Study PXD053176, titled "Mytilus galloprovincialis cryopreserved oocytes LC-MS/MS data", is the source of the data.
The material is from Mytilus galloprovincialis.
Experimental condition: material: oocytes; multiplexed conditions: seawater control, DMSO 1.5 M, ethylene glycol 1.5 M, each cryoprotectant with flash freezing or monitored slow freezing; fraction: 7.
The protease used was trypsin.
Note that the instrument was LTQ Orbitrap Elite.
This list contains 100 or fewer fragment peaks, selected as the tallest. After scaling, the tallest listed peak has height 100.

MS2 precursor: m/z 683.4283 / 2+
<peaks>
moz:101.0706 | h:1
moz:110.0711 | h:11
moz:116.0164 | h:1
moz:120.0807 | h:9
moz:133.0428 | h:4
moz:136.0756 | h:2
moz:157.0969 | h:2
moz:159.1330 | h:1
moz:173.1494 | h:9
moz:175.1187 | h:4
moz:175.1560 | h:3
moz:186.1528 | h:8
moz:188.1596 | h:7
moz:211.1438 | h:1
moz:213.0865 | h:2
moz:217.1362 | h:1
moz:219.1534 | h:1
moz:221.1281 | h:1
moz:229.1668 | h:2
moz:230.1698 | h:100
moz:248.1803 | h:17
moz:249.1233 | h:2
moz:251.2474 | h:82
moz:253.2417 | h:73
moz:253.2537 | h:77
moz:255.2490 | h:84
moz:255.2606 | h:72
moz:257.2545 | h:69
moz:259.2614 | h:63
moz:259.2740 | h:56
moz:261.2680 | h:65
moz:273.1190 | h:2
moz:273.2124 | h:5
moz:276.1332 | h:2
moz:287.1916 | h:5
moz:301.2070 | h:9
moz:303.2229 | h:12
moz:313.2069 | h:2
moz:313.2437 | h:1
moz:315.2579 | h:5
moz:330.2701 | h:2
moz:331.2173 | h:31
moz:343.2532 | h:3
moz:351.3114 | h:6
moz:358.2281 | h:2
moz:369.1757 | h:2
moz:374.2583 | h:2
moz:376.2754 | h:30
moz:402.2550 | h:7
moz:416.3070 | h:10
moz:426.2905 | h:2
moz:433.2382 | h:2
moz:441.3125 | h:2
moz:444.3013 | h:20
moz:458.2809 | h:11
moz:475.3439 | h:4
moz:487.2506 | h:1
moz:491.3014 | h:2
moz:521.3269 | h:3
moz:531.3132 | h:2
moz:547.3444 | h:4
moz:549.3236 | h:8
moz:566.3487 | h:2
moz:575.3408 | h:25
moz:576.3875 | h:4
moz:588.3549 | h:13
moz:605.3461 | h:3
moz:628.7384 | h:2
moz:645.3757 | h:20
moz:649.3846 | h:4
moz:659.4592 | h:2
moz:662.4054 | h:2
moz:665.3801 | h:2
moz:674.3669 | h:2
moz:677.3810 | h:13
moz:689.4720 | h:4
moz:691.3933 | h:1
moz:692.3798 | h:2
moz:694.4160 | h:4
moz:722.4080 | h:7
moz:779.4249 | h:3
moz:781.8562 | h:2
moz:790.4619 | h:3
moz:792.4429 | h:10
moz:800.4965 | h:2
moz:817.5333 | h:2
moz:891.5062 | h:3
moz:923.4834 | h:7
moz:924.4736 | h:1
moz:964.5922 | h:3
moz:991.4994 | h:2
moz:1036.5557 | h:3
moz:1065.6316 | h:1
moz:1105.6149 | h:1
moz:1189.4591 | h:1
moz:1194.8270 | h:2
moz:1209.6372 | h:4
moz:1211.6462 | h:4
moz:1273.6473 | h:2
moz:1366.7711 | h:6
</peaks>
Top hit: (tmt)-ATFQLTVK(tmt) (prob. 90%)
PTMs: a TMT 6/10/11-plex tag on the N-terminus and a TMT 6/10/11-plex tag on K8
Chemical formula: C58[13C]8H110N12[15N]2O16
Calculated monoisotopic mass: 1364.8433 Da
Precursor error: -0.9 ppm
Neutral mass: 1364.842 Da
Order taken from the database: none
Assigned peaks: 101.0706 imm Q, 120.0807 imm F, 230.1698 intact tag, 273.2124 a1, 301.2070 b1, 374.2583 a2, 376.2754 y1, 402.2550 b2, 475.3439 y2, 521.3269 a3, 531.3132 b3-H2O, 549.3236 b3, 576.3875 y3, 649.3846 a4, 677.3810 b4, 689.4720 y4, 790.4619 b5, 800.4965 y5-NH3, 817.5333 y5, 891.5062 b6, 964.5922 y6